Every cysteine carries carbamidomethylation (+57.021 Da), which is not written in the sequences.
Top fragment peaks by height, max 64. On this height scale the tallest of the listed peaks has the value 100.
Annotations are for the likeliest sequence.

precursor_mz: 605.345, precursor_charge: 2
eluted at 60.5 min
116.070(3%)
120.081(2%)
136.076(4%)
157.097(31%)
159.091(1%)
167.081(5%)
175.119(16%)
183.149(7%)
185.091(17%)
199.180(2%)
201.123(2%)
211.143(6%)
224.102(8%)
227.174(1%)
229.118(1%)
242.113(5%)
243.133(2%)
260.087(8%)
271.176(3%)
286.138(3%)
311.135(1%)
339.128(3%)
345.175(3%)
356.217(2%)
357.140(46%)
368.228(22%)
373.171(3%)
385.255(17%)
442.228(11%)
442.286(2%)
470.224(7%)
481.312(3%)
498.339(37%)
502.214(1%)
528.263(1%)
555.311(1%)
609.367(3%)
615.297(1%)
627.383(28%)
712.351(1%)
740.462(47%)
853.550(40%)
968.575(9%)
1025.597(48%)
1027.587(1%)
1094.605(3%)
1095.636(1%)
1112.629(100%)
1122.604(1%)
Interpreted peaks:
- y1, 175.119
- y3, 385.255
- y4, 498.339
- y5, 627.383
- y6, 740.462
- y7, 853.550
- y8, 968.575
- y9, 1025.597
- y10, 1112.629
- b2, 185.091
- b3, 242.113
- b4, 357.140
- b5, 470.224
- b7, 712.351
- y2-NH3, 271.176
- y3-NH3, 368.228
- y4-NH3, 481.312
- y5-H2O, 609.367
- b2-H2O, 167.081
- b3-H2O, 224.102
- b4-H2O, 339.128
- a2, 157.097
- a5, 442.228
- int LP-CO, 183.149
- int II-CO, 199.180
- int DI-CO, 201.123
- int LP, 211.143
- int II, 227.174
- int DI, 229.118
- int IE, 243.133
- int SGD, 260.087
- int GDI, 286.138
- int IIE, 356.217
- int SGDI, 373.171
Candidates, best first: {"PSGDIIELPIR": 0.99}
Mods: none
Formula: C54H92N14O17
Monoisotopic mass: 1208.6765 Da
Bond coverage: 9 of 10
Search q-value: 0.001
Protein: DNA-directed RNA polymerase subunit beta' (rpoC, A0AA87NRH8)
Neutral mass: 1208.675 Da

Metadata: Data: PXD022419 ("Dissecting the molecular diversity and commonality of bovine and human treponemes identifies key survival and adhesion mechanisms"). Sample conditions: material: cell pellet. enzyme=trypsin. Run on Q Exactive.